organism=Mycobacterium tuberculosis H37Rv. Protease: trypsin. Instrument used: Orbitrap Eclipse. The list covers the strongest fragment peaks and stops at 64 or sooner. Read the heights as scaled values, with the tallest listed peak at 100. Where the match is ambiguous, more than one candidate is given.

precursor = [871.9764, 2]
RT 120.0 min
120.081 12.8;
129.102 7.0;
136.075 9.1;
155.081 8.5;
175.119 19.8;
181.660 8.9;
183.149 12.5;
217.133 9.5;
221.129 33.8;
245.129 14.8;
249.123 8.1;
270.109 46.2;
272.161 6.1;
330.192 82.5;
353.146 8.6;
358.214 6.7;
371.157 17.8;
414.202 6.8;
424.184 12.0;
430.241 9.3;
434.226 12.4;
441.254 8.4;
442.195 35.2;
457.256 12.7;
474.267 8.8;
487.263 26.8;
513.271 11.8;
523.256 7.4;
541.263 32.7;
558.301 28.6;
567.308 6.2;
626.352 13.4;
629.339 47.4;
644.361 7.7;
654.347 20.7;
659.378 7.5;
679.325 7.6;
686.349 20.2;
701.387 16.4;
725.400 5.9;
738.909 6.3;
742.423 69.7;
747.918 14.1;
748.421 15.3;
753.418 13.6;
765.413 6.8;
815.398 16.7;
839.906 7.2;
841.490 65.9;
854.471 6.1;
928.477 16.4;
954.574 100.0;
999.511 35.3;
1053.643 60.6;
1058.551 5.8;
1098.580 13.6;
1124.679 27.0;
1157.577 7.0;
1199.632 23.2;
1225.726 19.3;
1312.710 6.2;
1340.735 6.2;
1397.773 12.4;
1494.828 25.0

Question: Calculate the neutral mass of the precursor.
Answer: (m/z − 1.00728) × 2 = 1741.938 Da.

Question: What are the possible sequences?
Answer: TFPGDTAVLVLAAGPGTR
Assignment confidence: confident, 99%

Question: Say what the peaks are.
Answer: 954.57 [y10] | 742.42 [y8] | 841.49 [y9] | 1053.64 [y11] | 629.34 [y7] | 270.11 [internal PGD] | 442.20 [internal PGDTA] | 221.13 [a2] | 541.26 [internal PGDTAV] | 558.30 [y6] | 1124.68 [y12] | 487.26 [y5] | 1494.83 [y16] | 175.12 [y1] | 1225.73 [y13] | 371.16 [internal PGDT] | 748.42 [y16(2+) isotope] | 245.13 [internal FP] | 747.92 [y16(2+)] | 120.08 [imm. F] | 1397.77 [y15] | 217.13 [internal FP-CO] | 430.24 [y4] | 155.08 [internal PG] | 249.12 [b2] | 738.91 [y16-H2O(2+)] | 272.16 [internal TAV] | 725.40 [y8-NH3]

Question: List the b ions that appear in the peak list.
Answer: b2.

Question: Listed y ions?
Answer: y1, y4, y5, y6, y7, y8, y9, y10, y11, y12, y13, y15 and y16.